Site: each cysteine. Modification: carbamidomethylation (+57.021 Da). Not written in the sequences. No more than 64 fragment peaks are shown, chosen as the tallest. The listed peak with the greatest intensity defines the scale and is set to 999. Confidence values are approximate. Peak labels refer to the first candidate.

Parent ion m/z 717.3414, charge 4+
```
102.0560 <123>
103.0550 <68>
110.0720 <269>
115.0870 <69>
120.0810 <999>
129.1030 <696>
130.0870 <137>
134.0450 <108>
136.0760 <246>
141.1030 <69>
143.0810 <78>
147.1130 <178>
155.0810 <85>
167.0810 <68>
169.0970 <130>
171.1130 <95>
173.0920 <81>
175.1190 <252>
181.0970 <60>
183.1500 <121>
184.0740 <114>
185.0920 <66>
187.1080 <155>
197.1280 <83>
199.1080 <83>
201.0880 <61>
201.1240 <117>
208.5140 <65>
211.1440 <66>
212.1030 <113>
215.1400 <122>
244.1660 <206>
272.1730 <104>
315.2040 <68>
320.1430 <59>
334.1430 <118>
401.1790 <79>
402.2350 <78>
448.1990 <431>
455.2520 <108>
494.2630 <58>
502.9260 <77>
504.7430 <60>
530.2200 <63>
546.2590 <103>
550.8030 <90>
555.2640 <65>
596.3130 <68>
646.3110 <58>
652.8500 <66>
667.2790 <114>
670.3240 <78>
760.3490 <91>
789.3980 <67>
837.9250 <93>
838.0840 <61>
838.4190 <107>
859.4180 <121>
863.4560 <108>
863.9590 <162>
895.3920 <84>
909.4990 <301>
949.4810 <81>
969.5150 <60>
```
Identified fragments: [(175.1190, "y1"), (909.4990, "y8"), (455.2520, "y8(2+)"), (401.1790, "b3"), (530.2200, "b4"), (667.2790, "b5"), (334.1430, "b5(2+)"), (895.3920, "b7"), (448.1990, "b7(2+)"), (504.7430, "b8(2+)"), (546.2590, "b9-H3PO4(2+)"), (102.0560, "immonium E"), (110.0720, "immonium H")]
Best hit: REDEHLDIT[Phospho]PTISQNGAPTNAHLTR [tentative, 55%]; REDEHLDITPTIS[Phospho]QNGAPTNAHLTR [speculative, 20%]; REDEHLDITPT[Phospho]ISQNGAPTNAHLTR [speculative, 10%]
Too few site-determining ions to place the modification firmly.
Protein: LIM and Rho-GAP domain-containing protein (amyc, Q7SH40)
Residues: 33-57
Observed mass: 2865.336 Da

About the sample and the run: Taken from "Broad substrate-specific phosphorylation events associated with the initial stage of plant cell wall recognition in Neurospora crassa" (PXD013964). Taxonomy: Neurospora crassa. Conditions of this sample: strain: FGSC 2489; genotype: wild type; medium: Vogel's salts, pre-grown on 2% sucrose; treatment: glucomannodextrins; dose: 2 mM; time: 2 minute; extract: IMAC phosphopeptide enrichment. Protein cleavage by trypsin. The instrument in this experiment was Q Exactive.